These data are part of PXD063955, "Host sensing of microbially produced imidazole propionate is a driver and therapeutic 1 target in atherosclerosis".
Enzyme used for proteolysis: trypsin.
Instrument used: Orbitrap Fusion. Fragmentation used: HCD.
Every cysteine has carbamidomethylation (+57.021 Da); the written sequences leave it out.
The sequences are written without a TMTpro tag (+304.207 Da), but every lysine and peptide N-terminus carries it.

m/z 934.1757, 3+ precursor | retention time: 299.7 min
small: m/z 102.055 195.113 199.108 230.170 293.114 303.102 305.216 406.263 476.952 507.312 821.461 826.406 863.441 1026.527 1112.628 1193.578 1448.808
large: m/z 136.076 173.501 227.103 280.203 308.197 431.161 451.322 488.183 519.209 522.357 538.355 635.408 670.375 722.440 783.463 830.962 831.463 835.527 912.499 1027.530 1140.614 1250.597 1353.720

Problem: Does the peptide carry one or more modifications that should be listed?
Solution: Modifications to report: none.

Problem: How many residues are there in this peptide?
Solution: Number of residues: 19.

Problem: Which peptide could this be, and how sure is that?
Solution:
  TTYLEDLPPLPEYELSPSK - 0.99

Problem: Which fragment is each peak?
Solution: 102.055 [E immonium], 136.076 [Y immonium], 195.113 [int. PP], 199.108 [int. PE-CO], 227.103 [int. PE], 293.114 [int. EY], 305.216 [intact tag], 308.197 [int. LPP], 406.263 [b1], 451.322 [y1], 507.312 [b2], 519.209 [int. PEYE], 538.355 [y2], 635.408 [y3], 670.375 [b3], 722.440 [y4], 783.463 [b4], 830.962 [y12++], 831.463 [y12++ M+1], 835.527 [y5], 912.499 [b5], 1027.530 [b6], 1140.614 [b7], 1353.720 [y9], 1448.808 [y10-H2O]

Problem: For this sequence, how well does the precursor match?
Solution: Using the theoretical m/z of 934.1766, one obtains an error of -0.9 ppm.

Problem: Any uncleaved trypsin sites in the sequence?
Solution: None.

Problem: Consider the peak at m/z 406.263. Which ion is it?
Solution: mz=406.263; ion=b1; description=the first residue (T), charge 1+